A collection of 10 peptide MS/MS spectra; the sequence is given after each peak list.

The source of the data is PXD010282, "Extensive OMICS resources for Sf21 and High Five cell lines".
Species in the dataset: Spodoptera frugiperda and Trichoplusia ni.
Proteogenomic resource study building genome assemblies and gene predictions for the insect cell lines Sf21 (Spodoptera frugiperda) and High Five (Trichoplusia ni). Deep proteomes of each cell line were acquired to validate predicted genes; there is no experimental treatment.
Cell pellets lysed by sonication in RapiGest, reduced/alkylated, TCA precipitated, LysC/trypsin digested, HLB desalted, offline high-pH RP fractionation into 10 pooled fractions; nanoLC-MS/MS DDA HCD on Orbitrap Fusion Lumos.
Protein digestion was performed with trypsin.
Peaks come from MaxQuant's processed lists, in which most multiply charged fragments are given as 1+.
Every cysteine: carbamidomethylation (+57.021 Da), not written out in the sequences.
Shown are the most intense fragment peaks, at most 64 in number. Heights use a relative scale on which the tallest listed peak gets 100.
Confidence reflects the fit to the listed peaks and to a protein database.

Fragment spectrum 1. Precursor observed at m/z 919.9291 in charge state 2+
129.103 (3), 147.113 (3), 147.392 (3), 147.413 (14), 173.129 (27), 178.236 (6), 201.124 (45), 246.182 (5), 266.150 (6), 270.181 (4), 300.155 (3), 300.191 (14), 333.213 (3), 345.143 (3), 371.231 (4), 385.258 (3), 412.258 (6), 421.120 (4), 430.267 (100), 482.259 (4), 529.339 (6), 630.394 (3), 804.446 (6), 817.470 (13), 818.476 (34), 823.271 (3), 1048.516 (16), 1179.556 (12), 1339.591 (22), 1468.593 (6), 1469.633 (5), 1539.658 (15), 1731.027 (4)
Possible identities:
  TVVAECMEDSSTVPSVK	99%
Explained intensity: 74%
Peak assignments:
129.103	y1-H2O
147.113	y1
173.129	a2
201.124	b2
246.182	y2
270.181	int. VVA
300.155	int. VAE
300.191	b3
333.213	y3
371.231	b4
412.258	y4-H2O
421.120	int. ECM
430.267	y4
482.259	b5-H2O
529.339	y5
804.446	y8
1048.516	y10
1179.556	y11
1339.591	y12
1539.658	y14

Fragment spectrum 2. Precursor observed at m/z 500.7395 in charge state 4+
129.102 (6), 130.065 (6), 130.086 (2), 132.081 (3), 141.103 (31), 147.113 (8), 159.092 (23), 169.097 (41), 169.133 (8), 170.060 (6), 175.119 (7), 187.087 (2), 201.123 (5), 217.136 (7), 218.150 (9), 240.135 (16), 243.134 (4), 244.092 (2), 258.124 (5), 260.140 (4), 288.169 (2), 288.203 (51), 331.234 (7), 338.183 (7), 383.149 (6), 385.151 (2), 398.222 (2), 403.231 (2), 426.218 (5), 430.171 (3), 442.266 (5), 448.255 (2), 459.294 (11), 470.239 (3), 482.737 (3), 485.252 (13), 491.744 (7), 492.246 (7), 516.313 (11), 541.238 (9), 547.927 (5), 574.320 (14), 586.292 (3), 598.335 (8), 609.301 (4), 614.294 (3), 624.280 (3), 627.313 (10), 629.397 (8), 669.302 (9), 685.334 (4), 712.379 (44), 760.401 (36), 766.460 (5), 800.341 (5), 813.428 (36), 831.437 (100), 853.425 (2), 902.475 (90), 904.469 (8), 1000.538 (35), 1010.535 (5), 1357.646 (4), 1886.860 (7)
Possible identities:
  IMNHFSEMN(deam)EHIIDIR	85%
  none of these	15%
Explained intensity: 14%
Peak assignments:
175.119	y1
217.136	a2
288.203	y2
403.231	y3
448.255	y7++
516.313	y4
547.927	y13+++
629.397	y5
766.460	y6
1010.535	y8
1357.646	y11
1886.860	y15

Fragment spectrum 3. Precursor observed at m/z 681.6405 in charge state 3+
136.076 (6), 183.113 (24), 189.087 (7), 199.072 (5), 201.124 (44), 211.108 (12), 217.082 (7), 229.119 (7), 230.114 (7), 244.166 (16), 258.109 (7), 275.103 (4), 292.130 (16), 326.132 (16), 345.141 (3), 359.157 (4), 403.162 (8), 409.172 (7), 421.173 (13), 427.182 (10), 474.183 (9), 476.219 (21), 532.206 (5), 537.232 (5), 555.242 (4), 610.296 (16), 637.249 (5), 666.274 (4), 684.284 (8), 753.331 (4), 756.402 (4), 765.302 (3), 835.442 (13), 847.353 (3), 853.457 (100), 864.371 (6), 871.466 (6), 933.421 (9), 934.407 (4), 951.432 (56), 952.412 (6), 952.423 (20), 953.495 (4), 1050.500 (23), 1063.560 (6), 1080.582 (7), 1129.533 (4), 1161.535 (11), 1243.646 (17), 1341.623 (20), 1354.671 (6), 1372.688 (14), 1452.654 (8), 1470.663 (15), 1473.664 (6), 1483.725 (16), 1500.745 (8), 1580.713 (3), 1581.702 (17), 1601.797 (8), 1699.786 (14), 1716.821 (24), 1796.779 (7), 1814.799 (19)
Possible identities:
  EVDTQEYQVPTGRES(ph)PK	95%
Explained intensity: 79%
Peak assignments:
136.076	imm. Y
189.087	int. DT-CO
199.072	int. DT-H2O
201.124	a2
211.108	b2-H2O
217.082	int. DT
229.119	b2
230.114	int. TQ
244.166	y2
258.109	int. QE
292.130	int. YQ
326.132	b3-H2O
345.141	int. DTQ
359.157	int. TQE
403.162	int. QEY-H2O
421.173	int. QEY
427.182	b4-H2O
474.183	int. DTQE
476.219	y8++
555.242	b5-H2O
684.284	b6-H2O
753.331	y6
756.402	y7-H3PO4
847.353	b7-H2O
853.457	y8-H3PO4
933.421	y8-H2O
934.407	y8-NH3
951.432	y8
1050.500	y9
1080.582	y10-H3PO4
1161.535	y10-NH3
1243.646	y11-H3PO4
1341.623	y11
1372.688	y12-H3PO4
1452.654	y12-H2O
1470.663	y12
1500.745	y13-H3PO4
1580.713	y13-H2O
1581.702	y13-NH3
1601.797	y14-H3PO4
1699.786	y14
1716.821	y15-H3PO4
1796.779	y15-H2O
1814.799	y15

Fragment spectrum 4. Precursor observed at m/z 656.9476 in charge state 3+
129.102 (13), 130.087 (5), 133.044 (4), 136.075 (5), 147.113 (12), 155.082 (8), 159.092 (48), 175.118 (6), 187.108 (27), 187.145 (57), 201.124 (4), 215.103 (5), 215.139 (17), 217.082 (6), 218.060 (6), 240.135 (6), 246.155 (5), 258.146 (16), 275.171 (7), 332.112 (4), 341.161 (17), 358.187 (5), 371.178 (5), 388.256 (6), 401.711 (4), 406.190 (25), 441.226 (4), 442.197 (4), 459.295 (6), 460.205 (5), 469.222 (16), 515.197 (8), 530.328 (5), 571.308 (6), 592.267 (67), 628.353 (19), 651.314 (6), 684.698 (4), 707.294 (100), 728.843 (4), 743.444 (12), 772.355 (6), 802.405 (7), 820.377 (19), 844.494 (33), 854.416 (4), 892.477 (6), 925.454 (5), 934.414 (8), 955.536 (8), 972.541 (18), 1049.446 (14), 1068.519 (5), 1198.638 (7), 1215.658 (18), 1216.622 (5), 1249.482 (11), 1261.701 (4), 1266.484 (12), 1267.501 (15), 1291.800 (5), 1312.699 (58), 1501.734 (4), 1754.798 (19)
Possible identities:
  TLSEDGVGCDNLDWCAR picked at isotope +1	99%
Explained intensity: 47%
Peak assignments:
133.044	imm. C(cam)
159.092	imm. W
175.118	y1
187.145	a2
201.124	int. LS
215.139	b2
217.082	int. SE
218.060	int. GC
246.155	y2
406.190	y3
592.267	y4
707.294	y5
820.377	y6
934.414	y7
1049.446	y8
1249.482	y10-NH3
1266.484	y10

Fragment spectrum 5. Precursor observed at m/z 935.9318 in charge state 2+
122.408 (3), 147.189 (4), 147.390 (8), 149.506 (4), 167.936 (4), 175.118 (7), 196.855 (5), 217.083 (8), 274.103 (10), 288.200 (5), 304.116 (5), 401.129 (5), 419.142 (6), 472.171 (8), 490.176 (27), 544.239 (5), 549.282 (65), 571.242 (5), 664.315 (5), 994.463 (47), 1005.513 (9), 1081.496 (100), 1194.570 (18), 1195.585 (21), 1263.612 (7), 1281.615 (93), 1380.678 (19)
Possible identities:
  TDSDAVSLSGSSVDGMSVR picked at isotope +1	99%
Explained intensity: 87%
Peak assignments:
175.118	y1
217.083	b2
274.103	int. SDA
304.116	b3
401.129	b4-H2O
419.142	b4
472.171	b5-H2O
490.176	b5
549.282	y5
571.242	b6-H2O
664.315	y6
994.463	y10
1081.496	y11
1194.570	y12
1263.612	y13-H2O
1281.615	y13
1380.678	y14

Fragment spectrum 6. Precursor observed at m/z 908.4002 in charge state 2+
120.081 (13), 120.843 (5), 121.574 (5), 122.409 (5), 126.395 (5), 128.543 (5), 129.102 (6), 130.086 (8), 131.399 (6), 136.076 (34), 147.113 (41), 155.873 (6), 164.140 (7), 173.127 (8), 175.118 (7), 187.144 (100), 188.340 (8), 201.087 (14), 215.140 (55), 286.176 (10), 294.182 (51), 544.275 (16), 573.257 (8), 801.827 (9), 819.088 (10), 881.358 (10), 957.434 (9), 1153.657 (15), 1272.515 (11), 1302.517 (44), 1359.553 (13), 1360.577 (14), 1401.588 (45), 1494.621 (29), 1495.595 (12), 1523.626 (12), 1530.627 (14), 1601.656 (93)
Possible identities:
  TLAEVDDDYVESYFK with a sodium ion in place of a proton (+21.982 Da) (unlocalised)	90%
Peak assignments:
120.081	imm. F
129.102	y1-H2O
130.086	y1-NH3
136.076	imm. Y
147.113	y1
187.144	a2
201.087	int. AE
215.140	b2
286.176	b3
294.182	y2
544.275	y4
957.434	y7
1272.515	b11
1302.517	y10
1359.553	b12
1401.588	y11
1530.627	y12
1601.656	y13

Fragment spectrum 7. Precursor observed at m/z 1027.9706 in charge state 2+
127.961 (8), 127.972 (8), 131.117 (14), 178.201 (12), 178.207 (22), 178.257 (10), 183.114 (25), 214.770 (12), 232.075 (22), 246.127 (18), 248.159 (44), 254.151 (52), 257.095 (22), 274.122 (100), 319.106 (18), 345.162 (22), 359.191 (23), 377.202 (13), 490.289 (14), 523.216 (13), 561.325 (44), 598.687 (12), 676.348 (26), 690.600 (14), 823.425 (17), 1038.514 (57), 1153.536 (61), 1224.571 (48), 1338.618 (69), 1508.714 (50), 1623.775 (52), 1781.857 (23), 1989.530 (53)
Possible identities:
  ICASN(deam)GLNADSQFDALETK	90%
Explained intensity: 70%
Peak assignments:
232.075	int. CA
246.127	a2
248.159	y2
274.122	b2
319.106	int. CAS
345.162	b3
359.191	y3-H2O
377.202	y3
490.289	y4
561.325	y5
676.348	y6
823.425	y7
1038.514	y9
1153.536	y10
1224.571	y11
1338.618	y12
1508.714	y14
1623.775	y15

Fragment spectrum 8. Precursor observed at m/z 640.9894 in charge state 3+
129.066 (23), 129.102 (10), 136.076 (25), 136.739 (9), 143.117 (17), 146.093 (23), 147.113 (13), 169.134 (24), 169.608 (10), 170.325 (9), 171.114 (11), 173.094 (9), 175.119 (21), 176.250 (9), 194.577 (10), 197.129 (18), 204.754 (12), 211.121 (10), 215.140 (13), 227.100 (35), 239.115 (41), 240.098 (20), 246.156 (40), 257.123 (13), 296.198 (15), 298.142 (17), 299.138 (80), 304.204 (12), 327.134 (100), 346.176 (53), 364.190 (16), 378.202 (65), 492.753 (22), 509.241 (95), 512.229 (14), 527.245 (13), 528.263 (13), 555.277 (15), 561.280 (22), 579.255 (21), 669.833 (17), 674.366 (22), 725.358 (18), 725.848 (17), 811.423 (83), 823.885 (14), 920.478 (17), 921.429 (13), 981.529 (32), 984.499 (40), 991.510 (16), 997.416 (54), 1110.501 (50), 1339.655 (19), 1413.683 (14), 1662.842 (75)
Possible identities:
  QQPVQNNEAVHLWEAR picked at isotope +2	98%
Explained intensity: 26%
Peak assignments:
175.119	y1
239.115	b2-H2O
240.098	b2-NH3
246.156	y2
257.123	b2
561.280	y4
669.833	y11++
674.366	y5
811.423	y6
981.529	y8
1662.842	y14

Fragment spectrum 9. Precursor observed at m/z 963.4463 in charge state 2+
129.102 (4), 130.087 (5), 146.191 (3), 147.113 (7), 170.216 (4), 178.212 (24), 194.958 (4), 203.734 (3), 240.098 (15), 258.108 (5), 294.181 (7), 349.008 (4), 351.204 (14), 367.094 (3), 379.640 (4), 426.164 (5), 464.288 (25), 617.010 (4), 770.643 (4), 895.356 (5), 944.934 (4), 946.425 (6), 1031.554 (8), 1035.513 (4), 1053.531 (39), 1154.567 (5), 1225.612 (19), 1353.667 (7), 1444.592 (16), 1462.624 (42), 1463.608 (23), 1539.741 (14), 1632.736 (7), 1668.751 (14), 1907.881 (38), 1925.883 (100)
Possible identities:
  EQEGEQATPQNLDLGFK and a sodium ion in place of a proton (+21.982 Da), position not fixed by the fragments	90%
Peak assignments:
129.102	y1-H2O
130.087	y1-NH3
147.113	y1
240.098	b2-H2O
258.108	b2
294.181	y2
351.204	y3
426.164	b4-H2O
464.288	y4
1035.513	y9-H2O
1053.531	y9
1154.567	y10
1225.612	y11
1353.667	y12
1444.592	b13-H2O
1462.624	b13
1539.741	y14
1632.736	b15
1925.883	parent

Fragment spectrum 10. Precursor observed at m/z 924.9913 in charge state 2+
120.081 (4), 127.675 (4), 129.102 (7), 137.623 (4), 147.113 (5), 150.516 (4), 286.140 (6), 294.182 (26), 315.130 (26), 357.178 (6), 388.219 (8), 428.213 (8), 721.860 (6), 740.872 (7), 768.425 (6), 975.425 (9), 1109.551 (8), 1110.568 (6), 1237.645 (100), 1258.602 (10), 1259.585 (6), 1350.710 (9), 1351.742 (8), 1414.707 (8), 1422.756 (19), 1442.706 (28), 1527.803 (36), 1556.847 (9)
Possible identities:
  ENALALPEDSPVLAIFK, carrying a sodium ion in place of a proton (+21.982 Da) at an undetermined site	90%
Peak assignments:
120.081	imm. F
129.102	y1-H2O
147.113	y1
294.182	y2
315.130	b3
428.213	b4
975.425	b9
1237.645	y11
1258.602	b12
1350.710	y12
1442.706	b14